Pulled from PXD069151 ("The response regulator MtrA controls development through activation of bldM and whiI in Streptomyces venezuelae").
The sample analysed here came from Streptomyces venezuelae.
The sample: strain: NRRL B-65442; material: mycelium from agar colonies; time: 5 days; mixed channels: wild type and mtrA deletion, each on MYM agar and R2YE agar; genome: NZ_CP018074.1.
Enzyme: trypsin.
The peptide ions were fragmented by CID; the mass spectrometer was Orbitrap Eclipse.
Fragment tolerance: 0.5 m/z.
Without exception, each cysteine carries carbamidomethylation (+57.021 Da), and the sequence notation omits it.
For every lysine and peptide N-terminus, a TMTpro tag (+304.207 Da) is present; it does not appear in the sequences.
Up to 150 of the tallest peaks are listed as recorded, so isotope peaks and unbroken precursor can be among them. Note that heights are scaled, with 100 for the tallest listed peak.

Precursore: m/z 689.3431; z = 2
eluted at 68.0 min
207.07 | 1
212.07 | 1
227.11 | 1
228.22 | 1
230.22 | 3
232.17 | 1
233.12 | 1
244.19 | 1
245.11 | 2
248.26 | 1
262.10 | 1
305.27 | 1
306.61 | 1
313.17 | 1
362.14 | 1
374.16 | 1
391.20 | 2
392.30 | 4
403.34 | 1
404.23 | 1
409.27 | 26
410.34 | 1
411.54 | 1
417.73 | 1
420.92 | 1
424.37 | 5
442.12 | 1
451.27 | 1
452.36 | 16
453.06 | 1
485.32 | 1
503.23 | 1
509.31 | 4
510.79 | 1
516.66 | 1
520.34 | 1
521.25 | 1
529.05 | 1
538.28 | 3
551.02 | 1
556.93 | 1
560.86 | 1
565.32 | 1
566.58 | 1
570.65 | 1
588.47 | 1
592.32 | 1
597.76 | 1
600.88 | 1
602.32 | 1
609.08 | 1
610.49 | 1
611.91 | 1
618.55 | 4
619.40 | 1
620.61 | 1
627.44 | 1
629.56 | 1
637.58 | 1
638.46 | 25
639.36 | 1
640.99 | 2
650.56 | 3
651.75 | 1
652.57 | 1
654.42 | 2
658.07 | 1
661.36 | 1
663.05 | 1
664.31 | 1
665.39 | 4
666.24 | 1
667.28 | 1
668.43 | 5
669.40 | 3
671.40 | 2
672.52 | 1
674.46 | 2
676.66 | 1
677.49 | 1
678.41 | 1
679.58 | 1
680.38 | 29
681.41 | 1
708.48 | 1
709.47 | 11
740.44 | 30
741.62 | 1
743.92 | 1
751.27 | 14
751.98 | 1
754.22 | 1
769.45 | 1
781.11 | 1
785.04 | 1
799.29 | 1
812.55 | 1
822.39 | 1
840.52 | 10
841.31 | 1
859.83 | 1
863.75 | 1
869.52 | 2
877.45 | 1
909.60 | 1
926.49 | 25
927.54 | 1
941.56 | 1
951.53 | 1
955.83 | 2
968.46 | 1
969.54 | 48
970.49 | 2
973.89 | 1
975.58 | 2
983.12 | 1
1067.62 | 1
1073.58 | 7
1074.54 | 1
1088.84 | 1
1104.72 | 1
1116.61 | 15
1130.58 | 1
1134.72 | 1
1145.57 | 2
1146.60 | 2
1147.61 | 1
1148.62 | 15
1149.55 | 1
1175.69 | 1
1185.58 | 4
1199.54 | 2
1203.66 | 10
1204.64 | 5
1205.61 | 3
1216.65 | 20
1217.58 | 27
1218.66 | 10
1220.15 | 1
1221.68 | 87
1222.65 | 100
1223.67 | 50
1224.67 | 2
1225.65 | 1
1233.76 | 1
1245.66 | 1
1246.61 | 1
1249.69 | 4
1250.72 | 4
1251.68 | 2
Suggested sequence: FGEAMEFSR
Estimated confidence: 99%
Other contenders: none found
Formula: C55[13C]7H93N13[15N]2O18S; Calculated mass: 1376.6719 Da; Precursor error: -0.2 ppm; Explained intensity: 38%; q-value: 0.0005; Order not shown by the fragments: none
Fragment ions:
m/z 245.11: y2-NH3
m/z 392.30: y3-NH3
m/z 409.27: y3
m/z 410.34: y3 M+1
m/z 424.37: a1
m/z 452.36: b1
m/z 509.31: b2
m/z 538.28: y4
m/z 638.46: b3
m/z 639.36: b3 M+1
m/z 680.38: p-H2O^2
m/z 709.47: b4
m/z 740.44: y6
m/z 741.62: y6 M+1
m/z 840.52: b5
m/z 926.49: y8
m/z 927.54: y8 M+1
m/z 969.54: b6
m/z 970.49: b6 M+1
m/z 1116.61: b7
m/z 1185.58: b8-H2O
m/z 1203.66: b8
m/z 1204.64: b8 M+1